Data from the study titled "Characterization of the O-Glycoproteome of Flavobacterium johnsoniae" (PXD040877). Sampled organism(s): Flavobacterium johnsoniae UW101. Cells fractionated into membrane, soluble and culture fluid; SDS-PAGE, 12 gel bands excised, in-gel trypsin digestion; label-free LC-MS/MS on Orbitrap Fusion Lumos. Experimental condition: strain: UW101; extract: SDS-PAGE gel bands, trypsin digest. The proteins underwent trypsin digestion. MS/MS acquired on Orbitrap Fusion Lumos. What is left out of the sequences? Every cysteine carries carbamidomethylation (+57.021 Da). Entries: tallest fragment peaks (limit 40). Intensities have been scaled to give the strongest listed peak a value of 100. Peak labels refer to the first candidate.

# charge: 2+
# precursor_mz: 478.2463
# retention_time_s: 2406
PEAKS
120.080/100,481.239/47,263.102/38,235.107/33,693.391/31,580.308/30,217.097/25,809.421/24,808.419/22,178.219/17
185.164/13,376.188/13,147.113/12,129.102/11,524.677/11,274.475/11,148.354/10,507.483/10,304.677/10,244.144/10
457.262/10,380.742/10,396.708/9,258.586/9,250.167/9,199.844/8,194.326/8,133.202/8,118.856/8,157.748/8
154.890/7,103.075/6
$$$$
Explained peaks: 120.080 [imm(F)] | 129.102 [y1-H2O] | 147.113 [y1] | 235.107 [a2] | 263.102 [b2] | 376.188 [b3] | 481.239 [y4] | 580.308 [y5] | 693.391 [y6] | 808.419 [y7]
ID: FDLVSGW(+3.99)K 85%
Mass error: -3.2 ppm; Bond coverage: 5 of 7; Protein: Candidate beta-glycosyltransferase Glycosyltransferase family 2 protein (Fjoh_0111, A5FNR4); Position in protein: 114-121; Species: Flavobacterium johnsoniae; Observed mass: 954.478 Da